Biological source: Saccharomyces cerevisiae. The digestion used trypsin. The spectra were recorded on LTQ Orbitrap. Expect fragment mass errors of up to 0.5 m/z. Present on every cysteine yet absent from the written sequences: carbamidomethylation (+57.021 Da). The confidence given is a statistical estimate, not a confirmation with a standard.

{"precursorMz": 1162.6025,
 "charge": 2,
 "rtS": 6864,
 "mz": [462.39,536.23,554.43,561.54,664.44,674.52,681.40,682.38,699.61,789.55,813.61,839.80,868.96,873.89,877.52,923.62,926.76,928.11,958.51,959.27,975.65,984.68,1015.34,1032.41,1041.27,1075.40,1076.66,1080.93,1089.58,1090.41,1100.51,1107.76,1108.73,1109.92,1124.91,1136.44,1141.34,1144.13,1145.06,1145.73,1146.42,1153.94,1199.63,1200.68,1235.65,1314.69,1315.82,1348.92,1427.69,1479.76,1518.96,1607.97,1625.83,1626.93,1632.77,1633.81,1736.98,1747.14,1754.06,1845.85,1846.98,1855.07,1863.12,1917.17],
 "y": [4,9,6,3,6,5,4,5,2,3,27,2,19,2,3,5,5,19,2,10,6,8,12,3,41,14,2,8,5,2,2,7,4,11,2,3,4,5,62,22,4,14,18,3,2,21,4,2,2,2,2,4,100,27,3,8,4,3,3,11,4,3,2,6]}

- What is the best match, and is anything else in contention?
  QDLLTQPTIDCLHDLVALMK 99%

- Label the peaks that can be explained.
  462.39 (y4) | 554.43 (b5-NH3) | 561.54 (y5) | 674.52 (y6) | 681.40 (b6-H2O) | 682.38 (b6-NH3) | 699.61 (b6) | 789.55 (y7) | 813.61 (y14^2+) | 877.52 (y15^2+) | 926.76 (y8) | 928.11 (y16^2+) | 975.65 (y17-H2O^2+) | 984.68 (y17^2+) | 1041.27 (y18^2+) | 1107.76 (b10-H2O) | 1108.73 (b10-H2O isotope) | 1153.94 (precursor-H2O^2+) | 1199.63 (y10) | 1200.68 (y10 isotope) | 1314.69 (y11) | 1315.82 (y11 isotope) | 1607.97 (y14-H2O) | 1625.83 (y14) | 1626.93 (y14 isotope) | 1632.77 (b14-H2O) | 1633.81 (b14-NH3) | 1736.98 (y15-NH3) | 1754.06 (y15) | 1845.85 (b16-NH3) | 1846.98 (b16-NH3 isotope) | 1855.07 (y16)

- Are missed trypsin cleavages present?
  Zero missed sites.